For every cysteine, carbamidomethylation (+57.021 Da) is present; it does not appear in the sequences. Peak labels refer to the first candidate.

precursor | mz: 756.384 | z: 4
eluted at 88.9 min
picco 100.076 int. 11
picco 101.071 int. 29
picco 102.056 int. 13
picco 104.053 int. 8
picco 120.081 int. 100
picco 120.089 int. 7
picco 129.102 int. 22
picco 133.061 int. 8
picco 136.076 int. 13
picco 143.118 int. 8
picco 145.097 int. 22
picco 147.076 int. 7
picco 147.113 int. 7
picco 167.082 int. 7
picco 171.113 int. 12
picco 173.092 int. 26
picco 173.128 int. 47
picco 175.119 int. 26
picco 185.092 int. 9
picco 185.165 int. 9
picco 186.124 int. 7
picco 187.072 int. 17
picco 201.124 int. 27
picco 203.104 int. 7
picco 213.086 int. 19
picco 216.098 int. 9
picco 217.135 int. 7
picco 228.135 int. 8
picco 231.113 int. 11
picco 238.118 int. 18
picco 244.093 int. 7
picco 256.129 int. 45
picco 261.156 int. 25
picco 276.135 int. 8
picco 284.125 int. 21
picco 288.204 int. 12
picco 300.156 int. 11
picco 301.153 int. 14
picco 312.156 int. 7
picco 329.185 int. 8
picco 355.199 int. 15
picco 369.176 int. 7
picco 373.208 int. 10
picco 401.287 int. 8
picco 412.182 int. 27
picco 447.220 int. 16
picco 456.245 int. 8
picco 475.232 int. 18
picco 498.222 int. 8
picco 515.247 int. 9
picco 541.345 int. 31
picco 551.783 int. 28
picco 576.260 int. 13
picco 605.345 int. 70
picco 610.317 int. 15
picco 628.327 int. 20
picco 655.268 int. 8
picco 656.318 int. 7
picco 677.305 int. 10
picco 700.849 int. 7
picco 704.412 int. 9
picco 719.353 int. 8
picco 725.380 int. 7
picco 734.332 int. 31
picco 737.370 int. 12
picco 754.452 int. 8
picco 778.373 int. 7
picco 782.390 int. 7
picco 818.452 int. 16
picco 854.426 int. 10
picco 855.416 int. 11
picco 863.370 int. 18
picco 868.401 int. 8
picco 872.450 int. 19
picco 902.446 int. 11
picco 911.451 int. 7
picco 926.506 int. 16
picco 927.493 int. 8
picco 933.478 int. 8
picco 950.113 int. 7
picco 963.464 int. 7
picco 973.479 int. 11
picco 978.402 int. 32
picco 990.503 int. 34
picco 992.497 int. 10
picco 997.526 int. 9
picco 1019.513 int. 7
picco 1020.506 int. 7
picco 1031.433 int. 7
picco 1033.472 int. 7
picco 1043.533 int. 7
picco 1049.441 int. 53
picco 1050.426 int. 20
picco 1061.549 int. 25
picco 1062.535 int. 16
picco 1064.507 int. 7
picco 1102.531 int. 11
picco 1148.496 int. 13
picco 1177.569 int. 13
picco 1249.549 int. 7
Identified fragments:
101.07  Imm-Q
102.06  Imm-E
104.05  Imm-M
120.08  Imm-F
145.10  a2
173.09  b2
175.12  y1
244.09  int(AGD)
256.13  b3-H2O
284.13  int(PDA)
288.20  y2
300.16  int(GLE)
355.20  b4-H2O
373.21  b4
401.29  y3
412.18  int(PDAQ)
456.25  b5-H2O
541.35  y5-CH4SO
605.35  y5
704.41  y6
754.45  y7-CH4SO
818.45  y7
926.51  y9-CH4SO
933.48  y8
973.48  y9-NH3
990.50  y9
1043.53  y10-H2O
1061.55  y10
1102.53  b21^2+
Suggested sequence: ATTVTGLEMFQKELPDAQAGDNVGM[+15.9949]LLR with an M+1 precursor
Match confidence: 90%
Mods: oxidation on M25 | Molecular formula: C129H213N35O44S2 | Theoretical neutral mass: 3020.4947 Da | Share of listed intensity explained: 41% | Bonds covered: 11 of 27 | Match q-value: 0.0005 | Neutral mass: 3021.507 Da (M+1 peak)

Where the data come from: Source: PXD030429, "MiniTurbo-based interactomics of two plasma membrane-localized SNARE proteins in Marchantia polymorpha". This sample is of Marchantia polymorpha origin. The proteins had been digested by trypsin. The peptide ions were fragmented by HCD; the mass spectrometer was Q Exactive.